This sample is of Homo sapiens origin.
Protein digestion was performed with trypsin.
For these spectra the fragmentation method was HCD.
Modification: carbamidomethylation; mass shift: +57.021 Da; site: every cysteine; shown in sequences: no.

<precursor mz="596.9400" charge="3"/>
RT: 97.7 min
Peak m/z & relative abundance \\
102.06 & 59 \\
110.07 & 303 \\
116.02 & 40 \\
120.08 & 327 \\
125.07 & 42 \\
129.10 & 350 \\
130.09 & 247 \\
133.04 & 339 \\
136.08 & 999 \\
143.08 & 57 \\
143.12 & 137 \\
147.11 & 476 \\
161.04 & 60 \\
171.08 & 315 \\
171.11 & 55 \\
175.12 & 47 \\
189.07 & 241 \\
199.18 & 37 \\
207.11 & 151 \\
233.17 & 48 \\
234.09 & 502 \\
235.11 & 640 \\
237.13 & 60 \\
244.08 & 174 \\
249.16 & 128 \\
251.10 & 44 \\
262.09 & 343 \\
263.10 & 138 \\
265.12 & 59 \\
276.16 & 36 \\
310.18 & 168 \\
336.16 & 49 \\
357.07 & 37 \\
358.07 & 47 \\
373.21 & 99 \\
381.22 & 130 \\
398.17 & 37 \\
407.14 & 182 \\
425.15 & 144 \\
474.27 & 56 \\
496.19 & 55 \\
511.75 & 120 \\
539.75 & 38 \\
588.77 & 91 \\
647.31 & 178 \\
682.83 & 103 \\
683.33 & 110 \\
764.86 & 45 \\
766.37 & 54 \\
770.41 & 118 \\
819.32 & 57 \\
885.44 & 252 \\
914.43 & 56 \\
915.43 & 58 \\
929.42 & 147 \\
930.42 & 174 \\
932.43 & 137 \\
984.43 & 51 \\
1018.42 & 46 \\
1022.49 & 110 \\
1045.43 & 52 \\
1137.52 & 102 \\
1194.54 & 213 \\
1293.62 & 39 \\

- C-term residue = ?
  Lysine, K.

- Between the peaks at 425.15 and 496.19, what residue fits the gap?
  The gap equals 71.04 and corresponds to alanine (A), which has a residue mass of 71.04.

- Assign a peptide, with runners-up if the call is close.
  * CTYAVGN(deam)HDFIEAYK (secure, 99%)

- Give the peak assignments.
  immonium Y at 136.08; int(YA) at 235.11; a2 at 234.09; y1 at 147.11; y1-H2O at 129.10; b2 at 262.09; a1 at 133.04; immonium F at 120.08; immonium H at 110.07; y7 at 885.44; y1-NH3 at 130.09; y10 at 1194.54; b3-H2O at 407.14; y11++ at 647.31; b2-H2O at 244.08; y2 at 310.18; int(YA-CO) at 207.11; b3 at 425.15; int(DF) at 263.10; int(AV-CO) at 143.12; y3 at 381.22; y8++ at 511.75; y6 at 770.41; y12++ isotope at 683.33; y8 at 1022.49; y12++ at 682.83; y9 at 1137.52; y10-H2O++ at 588.77; int(TY-CO) at 237.13; int(TY) at 265.12; immonium E at 102.06; b4 at 496.19; int(AV) at 171.11; int(TYA) at 336.16; y11 at 1293.62

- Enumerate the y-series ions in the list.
  y1, y2, y3, y6, y7, y8, y9, y10, y11 and y12.

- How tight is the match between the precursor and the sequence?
  Compared with the calculated m/z (596.9348), the error amounts to +8.8 ppm.

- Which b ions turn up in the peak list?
  b2, b3 and b4.

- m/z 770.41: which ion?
  The ion at m/z 770.41 is y6, corresponding to the last 6 residues (FIEAYK), charge 1+.